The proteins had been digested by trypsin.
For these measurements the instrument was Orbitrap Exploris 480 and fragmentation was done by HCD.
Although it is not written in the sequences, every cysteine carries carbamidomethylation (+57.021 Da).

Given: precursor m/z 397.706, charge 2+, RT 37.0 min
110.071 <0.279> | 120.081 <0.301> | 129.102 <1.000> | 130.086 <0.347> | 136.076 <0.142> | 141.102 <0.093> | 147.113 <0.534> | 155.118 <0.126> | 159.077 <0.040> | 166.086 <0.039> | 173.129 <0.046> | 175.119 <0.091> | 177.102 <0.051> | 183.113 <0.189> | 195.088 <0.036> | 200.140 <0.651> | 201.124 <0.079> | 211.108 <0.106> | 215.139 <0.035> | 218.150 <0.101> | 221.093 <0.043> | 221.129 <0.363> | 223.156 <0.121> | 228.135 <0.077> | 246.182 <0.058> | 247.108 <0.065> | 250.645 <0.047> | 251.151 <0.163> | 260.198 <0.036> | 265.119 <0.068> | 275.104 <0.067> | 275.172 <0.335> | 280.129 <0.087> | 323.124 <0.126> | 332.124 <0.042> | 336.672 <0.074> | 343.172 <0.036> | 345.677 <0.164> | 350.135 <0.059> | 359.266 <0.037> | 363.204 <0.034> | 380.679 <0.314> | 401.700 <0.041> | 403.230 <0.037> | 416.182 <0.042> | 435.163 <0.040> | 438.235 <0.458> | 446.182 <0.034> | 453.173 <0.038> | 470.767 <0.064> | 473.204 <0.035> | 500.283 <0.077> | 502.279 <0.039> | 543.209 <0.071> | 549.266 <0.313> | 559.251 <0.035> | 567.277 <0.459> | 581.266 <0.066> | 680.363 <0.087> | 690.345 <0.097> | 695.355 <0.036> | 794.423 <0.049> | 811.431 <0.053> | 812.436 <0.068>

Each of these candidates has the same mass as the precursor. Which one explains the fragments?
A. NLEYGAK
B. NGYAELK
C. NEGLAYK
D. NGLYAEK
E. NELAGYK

A - NLEYGAK. Looking at matched b and y ions, we get 7 for A, 3 for B, 2 for C, 2 for D and 3 for E.

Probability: 99%
Annotation:
y1-H2O+ 129.102
a2+ 200.140
y1+ 147.113
y5+ 567.277
y4+ 438.235
y1-NH3+ 130.086
y3+ 275.172
y5-H2O+ 549.266
Y immonium 136.076
b2-NH3+ 211.108
y2+ 218.150
y6+ 680.363
y2-NH3+ 201.124
b2+ 228.135
int. EYG 350.135
int. YG 221.093
int. EYG-H2O 332.124
b5-H2O+ 559.251